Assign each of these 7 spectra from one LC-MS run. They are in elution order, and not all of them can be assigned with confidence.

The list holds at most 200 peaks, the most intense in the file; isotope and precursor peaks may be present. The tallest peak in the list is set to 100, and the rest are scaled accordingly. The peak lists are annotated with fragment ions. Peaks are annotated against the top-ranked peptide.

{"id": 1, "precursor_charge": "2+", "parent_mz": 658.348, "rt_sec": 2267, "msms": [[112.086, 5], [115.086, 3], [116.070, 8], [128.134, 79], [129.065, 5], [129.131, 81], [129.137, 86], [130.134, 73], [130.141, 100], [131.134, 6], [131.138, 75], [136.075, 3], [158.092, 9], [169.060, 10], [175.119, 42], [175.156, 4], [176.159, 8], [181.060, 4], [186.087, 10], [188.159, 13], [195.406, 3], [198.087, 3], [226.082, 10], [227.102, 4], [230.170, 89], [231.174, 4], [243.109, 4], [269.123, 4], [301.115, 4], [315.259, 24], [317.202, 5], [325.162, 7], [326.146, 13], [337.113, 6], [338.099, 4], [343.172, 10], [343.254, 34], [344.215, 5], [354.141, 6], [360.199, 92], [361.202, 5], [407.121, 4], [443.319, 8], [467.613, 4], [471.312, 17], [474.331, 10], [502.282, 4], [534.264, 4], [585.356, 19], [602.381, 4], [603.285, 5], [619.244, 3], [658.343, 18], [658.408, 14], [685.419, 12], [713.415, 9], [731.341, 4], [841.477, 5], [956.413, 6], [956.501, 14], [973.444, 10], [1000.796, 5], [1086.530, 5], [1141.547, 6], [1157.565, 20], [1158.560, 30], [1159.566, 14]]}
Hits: no reliable match

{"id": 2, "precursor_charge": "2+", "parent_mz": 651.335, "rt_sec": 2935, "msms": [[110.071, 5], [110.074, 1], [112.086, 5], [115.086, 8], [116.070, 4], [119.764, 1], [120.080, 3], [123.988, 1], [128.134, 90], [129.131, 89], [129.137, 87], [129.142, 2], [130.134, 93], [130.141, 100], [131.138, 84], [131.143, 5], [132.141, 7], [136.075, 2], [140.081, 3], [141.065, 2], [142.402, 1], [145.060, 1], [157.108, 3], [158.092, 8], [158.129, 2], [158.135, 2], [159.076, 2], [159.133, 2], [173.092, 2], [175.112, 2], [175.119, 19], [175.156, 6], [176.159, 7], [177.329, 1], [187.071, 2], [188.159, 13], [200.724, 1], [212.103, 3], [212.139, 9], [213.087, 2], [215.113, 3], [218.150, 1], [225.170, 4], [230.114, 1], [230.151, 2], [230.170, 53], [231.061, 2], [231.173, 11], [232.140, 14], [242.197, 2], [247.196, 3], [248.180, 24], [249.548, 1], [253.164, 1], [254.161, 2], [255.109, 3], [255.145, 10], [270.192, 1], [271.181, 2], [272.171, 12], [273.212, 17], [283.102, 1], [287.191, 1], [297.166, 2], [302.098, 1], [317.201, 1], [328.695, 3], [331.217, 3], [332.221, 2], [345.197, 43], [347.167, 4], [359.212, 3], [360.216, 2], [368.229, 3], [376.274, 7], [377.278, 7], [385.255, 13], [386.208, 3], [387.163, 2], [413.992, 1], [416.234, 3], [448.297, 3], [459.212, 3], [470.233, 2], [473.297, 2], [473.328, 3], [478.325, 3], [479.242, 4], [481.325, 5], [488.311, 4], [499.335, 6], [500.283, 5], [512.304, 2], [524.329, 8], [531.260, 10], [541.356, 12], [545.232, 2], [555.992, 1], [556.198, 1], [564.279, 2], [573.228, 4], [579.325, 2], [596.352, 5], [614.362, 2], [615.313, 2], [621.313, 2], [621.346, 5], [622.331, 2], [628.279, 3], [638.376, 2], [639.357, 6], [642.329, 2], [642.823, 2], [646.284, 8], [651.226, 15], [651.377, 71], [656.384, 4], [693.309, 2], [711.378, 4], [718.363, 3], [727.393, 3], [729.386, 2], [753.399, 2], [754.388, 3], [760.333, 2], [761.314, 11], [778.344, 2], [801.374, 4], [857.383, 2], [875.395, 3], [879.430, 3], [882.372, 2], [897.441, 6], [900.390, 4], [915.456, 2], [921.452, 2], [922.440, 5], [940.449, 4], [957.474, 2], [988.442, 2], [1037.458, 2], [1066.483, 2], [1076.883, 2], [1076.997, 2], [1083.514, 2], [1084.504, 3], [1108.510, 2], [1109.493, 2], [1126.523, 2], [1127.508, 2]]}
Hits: no peptide assigned

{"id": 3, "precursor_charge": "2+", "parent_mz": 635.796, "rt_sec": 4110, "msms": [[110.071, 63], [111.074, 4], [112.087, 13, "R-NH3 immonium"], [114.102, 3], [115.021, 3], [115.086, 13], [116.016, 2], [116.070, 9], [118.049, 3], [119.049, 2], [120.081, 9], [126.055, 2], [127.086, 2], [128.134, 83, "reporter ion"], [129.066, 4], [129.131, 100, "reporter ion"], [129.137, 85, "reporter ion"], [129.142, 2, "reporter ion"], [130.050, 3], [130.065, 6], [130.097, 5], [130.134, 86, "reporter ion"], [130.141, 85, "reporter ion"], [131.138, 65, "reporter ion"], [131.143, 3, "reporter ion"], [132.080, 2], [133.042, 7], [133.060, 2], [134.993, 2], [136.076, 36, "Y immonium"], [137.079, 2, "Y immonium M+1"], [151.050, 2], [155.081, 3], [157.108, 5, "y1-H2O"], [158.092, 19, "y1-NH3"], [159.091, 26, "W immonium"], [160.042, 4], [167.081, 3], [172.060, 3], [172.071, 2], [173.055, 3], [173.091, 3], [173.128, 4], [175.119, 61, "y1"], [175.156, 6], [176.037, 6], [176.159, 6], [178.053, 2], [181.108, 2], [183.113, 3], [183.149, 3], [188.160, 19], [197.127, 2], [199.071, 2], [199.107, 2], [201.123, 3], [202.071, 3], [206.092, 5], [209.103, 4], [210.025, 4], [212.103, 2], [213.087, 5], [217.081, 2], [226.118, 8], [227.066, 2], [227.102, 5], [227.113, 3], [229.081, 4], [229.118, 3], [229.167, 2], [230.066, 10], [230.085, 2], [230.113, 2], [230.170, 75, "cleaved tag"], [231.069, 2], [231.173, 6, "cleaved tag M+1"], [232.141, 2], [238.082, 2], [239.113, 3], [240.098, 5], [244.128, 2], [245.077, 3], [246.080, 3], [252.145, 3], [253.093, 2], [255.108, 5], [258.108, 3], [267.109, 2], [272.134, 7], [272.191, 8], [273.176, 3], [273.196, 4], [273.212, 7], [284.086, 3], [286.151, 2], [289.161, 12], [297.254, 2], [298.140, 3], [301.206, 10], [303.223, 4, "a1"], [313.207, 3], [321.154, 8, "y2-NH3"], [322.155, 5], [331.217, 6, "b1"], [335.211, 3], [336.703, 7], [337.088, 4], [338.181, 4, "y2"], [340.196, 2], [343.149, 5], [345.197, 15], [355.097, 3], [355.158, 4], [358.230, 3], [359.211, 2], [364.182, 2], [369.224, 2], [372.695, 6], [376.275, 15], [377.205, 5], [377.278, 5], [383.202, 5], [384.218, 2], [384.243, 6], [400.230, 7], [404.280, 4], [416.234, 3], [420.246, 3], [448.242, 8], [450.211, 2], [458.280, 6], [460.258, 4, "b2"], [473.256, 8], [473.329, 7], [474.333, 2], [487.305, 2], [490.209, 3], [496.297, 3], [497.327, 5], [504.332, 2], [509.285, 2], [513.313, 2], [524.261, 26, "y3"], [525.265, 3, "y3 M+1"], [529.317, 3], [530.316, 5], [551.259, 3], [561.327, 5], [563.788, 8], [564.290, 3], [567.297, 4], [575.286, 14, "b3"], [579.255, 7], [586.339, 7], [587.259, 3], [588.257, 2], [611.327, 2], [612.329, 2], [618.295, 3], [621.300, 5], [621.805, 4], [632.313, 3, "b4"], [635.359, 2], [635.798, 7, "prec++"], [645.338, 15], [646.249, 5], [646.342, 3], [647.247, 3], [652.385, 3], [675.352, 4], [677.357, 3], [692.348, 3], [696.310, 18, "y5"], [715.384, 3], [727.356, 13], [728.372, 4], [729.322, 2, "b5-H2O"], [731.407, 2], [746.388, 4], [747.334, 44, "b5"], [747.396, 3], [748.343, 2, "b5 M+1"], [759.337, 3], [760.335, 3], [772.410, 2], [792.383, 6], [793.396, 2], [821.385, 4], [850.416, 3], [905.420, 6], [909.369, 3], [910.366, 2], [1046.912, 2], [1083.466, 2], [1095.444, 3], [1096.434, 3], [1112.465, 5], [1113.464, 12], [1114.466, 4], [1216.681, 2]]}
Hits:
- [TMT6plex]-TEDGDWYR, probability 85%
- another sequence or form, probability 15%
Matched intensity: 54%
Bonds covered: 7 of 7

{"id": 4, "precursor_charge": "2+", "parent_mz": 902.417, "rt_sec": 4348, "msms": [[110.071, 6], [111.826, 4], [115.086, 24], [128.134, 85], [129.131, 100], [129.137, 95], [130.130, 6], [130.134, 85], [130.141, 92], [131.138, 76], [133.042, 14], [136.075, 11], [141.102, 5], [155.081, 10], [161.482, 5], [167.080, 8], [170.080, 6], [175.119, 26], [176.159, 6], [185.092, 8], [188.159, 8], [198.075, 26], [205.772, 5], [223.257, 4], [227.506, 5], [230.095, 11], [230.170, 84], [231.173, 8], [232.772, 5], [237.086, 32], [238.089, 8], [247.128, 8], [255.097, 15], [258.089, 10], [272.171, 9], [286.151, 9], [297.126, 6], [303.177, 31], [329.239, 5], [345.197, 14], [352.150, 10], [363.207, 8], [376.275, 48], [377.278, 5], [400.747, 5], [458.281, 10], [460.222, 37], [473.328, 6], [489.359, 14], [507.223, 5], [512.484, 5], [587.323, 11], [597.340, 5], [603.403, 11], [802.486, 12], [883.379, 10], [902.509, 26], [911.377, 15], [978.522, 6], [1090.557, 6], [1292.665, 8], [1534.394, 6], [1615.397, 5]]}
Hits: no confident match

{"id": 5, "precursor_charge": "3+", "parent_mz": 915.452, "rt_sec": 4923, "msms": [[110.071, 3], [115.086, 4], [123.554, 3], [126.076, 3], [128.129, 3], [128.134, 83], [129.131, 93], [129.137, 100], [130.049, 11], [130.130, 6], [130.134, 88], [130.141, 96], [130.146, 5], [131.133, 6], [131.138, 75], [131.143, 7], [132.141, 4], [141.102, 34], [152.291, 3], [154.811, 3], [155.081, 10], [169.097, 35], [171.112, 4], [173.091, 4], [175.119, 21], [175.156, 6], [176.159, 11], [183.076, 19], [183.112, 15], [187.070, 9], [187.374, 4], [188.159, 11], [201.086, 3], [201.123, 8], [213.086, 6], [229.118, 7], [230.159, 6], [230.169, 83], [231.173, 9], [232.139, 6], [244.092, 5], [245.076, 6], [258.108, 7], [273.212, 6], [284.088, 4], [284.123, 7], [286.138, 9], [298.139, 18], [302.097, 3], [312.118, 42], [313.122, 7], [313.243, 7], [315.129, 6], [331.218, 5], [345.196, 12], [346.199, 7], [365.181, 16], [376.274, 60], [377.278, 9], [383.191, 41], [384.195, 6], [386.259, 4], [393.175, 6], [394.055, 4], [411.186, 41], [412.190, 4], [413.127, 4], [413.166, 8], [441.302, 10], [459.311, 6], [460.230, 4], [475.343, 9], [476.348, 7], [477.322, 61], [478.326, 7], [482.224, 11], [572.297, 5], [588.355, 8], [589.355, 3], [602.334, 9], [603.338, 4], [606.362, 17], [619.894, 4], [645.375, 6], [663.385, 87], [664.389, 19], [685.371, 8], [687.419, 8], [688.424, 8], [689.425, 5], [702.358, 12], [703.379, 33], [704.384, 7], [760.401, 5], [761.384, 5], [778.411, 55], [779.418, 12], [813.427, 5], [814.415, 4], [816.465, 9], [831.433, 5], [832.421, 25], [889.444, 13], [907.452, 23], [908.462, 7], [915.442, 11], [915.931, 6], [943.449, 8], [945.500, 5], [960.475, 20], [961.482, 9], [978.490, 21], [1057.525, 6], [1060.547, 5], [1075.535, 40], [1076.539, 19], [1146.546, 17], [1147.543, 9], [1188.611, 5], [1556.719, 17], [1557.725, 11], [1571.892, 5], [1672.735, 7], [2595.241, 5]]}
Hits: no reliable match

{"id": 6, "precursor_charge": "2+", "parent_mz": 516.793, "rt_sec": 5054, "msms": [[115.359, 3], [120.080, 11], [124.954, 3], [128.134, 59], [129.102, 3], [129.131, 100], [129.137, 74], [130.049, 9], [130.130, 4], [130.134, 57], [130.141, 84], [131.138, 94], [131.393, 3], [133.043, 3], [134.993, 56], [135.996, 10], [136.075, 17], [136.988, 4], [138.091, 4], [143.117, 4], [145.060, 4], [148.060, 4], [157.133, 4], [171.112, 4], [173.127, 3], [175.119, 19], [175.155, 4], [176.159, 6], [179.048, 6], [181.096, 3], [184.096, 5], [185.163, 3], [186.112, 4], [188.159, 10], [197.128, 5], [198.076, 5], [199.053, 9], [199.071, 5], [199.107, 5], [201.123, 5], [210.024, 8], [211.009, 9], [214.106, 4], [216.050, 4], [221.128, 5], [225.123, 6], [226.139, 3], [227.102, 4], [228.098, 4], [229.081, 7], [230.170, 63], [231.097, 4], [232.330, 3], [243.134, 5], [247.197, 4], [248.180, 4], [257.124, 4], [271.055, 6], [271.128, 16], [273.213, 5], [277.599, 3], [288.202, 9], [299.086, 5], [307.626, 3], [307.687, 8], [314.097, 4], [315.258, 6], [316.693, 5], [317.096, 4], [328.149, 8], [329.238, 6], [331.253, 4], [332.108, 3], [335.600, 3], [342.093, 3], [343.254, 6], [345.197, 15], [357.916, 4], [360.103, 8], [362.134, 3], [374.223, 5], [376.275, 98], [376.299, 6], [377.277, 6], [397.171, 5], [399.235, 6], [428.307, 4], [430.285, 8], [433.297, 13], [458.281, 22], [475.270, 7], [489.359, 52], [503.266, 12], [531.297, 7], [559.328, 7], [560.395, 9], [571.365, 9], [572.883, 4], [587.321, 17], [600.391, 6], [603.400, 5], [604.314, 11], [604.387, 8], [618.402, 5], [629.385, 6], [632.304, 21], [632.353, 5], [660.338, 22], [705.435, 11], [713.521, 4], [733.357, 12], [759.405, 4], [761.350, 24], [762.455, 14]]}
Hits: unidentified

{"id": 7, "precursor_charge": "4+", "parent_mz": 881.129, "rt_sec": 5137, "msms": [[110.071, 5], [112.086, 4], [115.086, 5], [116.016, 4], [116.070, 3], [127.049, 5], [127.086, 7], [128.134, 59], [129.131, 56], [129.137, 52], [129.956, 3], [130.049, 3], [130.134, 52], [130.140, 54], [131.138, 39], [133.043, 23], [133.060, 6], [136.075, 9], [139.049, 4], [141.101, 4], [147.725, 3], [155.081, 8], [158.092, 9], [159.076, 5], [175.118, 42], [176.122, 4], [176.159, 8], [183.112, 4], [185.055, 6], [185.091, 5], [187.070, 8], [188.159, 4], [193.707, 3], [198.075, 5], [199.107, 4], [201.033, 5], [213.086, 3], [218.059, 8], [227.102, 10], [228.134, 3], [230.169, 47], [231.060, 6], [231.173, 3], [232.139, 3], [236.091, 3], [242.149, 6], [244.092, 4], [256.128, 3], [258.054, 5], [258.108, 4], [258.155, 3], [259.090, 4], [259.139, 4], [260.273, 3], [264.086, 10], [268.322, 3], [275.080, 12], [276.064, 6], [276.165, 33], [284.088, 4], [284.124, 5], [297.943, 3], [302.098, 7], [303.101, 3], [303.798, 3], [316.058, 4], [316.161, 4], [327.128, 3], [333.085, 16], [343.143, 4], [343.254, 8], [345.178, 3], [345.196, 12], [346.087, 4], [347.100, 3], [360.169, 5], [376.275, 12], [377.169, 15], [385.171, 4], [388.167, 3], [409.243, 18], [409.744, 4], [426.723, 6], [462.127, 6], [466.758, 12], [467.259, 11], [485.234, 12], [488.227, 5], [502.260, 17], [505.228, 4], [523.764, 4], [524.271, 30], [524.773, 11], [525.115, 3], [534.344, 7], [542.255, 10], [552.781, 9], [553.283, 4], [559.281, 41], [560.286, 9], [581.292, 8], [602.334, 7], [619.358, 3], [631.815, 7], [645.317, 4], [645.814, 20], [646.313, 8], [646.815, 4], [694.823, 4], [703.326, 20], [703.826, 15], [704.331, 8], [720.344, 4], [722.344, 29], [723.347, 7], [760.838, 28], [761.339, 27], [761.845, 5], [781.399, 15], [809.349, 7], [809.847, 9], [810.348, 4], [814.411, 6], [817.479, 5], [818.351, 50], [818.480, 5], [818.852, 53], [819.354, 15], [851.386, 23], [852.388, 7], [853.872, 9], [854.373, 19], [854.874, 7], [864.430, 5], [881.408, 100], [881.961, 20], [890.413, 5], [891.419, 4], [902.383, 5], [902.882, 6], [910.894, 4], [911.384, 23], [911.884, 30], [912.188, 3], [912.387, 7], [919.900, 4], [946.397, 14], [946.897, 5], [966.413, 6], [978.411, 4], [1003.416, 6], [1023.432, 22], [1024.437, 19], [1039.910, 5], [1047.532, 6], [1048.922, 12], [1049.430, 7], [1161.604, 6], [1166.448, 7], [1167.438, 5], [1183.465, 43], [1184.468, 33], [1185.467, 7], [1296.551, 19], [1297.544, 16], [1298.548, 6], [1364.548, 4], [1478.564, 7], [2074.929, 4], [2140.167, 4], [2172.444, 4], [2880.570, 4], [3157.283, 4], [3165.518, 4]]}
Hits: not identified

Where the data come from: The origin of the sample is Homo sapiens. Digestion enzyme: trypsin. The instrument in this experiment was Q Exactive.